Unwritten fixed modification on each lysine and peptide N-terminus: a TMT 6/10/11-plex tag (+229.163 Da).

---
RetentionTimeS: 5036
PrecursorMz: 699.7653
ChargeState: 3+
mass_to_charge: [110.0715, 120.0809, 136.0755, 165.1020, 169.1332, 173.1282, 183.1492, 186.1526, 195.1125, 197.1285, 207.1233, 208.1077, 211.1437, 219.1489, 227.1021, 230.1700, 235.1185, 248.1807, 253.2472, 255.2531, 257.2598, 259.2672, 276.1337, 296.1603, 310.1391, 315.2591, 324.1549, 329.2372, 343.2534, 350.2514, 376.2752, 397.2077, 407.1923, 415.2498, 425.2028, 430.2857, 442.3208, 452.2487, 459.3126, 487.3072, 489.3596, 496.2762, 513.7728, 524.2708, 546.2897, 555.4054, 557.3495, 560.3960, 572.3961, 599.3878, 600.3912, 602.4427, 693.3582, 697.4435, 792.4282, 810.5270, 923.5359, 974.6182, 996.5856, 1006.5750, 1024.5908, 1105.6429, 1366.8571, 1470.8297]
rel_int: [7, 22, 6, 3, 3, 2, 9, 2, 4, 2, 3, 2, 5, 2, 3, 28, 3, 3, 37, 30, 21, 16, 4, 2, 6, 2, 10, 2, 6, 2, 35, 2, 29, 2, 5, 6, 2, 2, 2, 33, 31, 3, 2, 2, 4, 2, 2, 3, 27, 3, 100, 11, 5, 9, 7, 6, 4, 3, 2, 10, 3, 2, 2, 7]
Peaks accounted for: y1 376.2752, y2 489.3596, y3 602.4427, y4^2 350.2514, y6 974.6182, b1 343.2534, b2 430.2857, b3 487.3072, b4 600.3912, b5 697.4435, b7 923.5359, b8 1024.5908, y5-17 810.5270, b8-18 1006.5750, b9-18 1105.6429, a1 315.2591, a3 459.3126, a4 572.3961, a8 996.5856, internal LP-28 183.1492, internal PP 195.1125, internal LP 211.1437, internal PE 227.1021, internal FQ 276.1337, internal PPE 324.1549, internal PPET 425.2028, internal PPETV 524.2708, imm(F) 120.0809, intact tag 230.1700
Peptide: LSGLPPETVFQPLLK (near certain)
Modified residues: only the fixed ones | Precursor mass error: +4.3 ppm | Share of listed intensity explained: 63% | Bond coverage: 12 of 14 | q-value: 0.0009 | Protein: W2 domain-containing protein (KIW84_033421, A0A9D4XVS8) | Protein's organism: Pisum sativum | Order taken from the database: P6-E7, F10-Q11

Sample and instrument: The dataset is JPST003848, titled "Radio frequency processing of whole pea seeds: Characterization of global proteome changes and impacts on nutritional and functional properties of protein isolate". This sample is of Lathyrus oleraceus subsp. oleraceus origin. Experimental condition: material: seed protein isolate. Protease used: trypsin. Mass spectrometer used: Q Exactive.